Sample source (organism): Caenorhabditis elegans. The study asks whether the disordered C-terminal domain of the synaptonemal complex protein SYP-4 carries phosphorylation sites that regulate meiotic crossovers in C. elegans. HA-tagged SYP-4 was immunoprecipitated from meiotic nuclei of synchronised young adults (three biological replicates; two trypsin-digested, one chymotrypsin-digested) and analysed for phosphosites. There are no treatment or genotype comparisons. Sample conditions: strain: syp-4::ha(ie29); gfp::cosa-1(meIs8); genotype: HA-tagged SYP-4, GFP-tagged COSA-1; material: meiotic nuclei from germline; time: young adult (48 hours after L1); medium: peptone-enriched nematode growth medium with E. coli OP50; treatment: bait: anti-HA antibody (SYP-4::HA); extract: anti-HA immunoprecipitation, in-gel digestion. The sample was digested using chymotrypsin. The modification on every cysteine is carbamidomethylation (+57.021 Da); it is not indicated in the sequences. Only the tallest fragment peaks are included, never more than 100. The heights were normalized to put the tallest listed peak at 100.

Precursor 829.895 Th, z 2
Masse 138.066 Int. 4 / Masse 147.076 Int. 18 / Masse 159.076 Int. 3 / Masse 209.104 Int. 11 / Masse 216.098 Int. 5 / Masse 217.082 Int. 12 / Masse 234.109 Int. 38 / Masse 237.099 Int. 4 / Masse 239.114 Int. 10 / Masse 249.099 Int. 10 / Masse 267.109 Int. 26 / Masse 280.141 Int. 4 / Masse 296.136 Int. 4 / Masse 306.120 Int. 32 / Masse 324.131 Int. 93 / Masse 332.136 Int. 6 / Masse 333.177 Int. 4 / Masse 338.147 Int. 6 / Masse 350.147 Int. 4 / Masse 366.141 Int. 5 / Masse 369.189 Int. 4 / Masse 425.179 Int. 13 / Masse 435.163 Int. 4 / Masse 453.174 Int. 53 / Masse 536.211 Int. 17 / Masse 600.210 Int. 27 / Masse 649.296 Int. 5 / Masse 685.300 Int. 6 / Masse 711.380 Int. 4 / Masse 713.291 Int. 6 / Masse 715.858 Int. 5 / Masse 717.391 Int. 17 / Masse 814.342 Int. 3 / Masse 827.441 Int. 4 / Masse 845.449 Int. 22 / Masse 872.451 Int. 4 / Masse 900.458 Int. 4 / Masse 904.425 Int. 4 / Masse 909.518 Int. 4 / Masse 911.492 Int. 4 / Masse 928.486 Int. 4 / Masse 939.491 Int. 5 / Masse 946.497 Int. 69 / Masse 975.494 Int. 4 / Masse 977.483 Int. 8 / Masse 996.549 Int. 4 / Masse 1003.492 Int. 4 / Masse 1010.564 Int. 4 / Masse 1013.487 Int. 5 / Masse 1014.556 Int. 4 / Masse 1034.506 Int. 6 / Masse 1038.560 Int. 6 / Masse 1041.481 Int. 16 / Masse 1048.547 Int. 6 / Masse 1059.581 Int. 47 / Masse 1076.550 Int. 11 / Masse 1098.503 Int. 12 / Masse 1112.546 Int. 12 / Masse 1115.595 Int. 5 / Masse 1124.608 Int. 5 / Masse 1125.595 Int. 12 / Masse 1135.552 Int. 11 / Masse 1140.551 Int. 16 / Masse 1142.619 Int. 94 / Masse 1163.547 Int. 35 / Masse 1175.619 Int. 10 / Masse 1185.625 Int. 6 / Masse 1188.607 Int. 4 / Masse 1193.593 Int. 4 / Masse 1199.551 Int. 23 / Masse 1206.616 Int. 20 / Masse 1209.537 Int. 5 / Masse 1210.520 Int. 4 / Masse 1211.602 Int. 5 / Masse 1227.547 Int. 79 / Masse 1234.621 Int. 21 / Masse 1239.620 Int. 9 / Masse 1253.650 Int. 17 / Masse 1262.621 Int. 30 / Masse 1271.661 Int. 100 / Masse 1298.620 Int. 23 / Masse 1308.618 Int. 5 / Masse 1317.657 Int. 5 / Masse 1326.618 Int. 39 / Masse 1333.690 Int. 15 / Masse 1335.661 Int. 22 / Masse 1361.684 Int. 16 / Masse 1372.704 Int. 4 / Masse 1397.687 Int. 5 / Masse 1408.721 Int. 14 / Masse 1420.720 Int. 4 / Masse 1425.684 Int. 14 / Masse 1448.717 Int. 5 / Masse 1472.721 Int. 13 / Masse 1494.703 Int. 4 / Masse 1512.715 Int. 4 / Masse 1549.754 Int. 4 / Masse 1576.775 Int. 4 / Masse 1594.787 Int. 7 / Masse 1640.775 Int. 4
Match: DAHEM[+15.9949]ITQREVVSQ
ID confidence: 99%
Mods: oxidation on M5; Elemental formula: C67H111N21O26S; Calculated monoisotopic mass: 1657.7730 Da; Source protein: Mitochondrial prohibitin complex protein 1 (phb-1, Q9BKU4); Protein's organism: Caenorhabditis elegans; Neutral mass: 1657.775 Da
Matched peaks: 1271.661 [y(11)-CH4SO+]; 1142.619 [y(10)-CH4SO+]; 324.131 [b(3)+]; 1227.547 [b(10)+]; 946.497 [y(8)+]; 453.174 [b(4)+]; 1059.581 [y(9)+]; 1326.618 [b(11)+]; 234.109 [y(2)+]; 1163.547 [b(10)-CH4SO+]; 306.120 [b(3)-H2O+]; 1262.621 [b(11)-CH4SO+]; 600.210 [b(5)+]; 267.109 [internal HE]; 1298.620 [a(11)+]; 1199.551 [a(10)+]; 845.449 [y(7)+]; 1335.661 [y(11)+]; 1206.616 [y(10)+]; 147.076 [y(1)+]; 717.391 [y(6)+]; 536.211 [b(5)-CH4SO+]; 1361.684 [b(12)-CH4SO+]; 1425.684 [b(12)+]; 1408.721 [y(12)-CH4SO+]; 1472.721 [y(12)+]; 425.179 [a(4)+]; 1098.503 [b(9)+]; 217.082 [y(2)-NH3+]; 209.104 [internal AH]; 249.099 [internal HE-H2O]; 239.114 [internal HE-CO]; 338.147 [internal AHE]; 685.300 [a(6)+]; 1034.506 [b(9)-CH4SO+]; 713.291 [b(6)+]; 1209.537 [b(10)-H2O+]; 649.296 [b(6)-CH4SO+]; 1317.657 [y(11)-H2O+]; 1397.687 [a(12)+]; 1448.717 [b(13)-CH4SO+]; 216.098 [y(2)-H2O+]; 333.177 [y(3)+]; 1512.715 [b(13)+]; 1494.703 [b(13)-H2O+]; 827.441 [y(7)-H2O+]; 928.486 [y(8)-H2O+]; 1210.520 [b(10)-NH3+]; 435.163 [b(4)-H2O+]; 1188.607 [y(10)-H2O+]; 296.136 [a(3)+]; 814.342 [b(7)+]; 159.076 [a(2)+]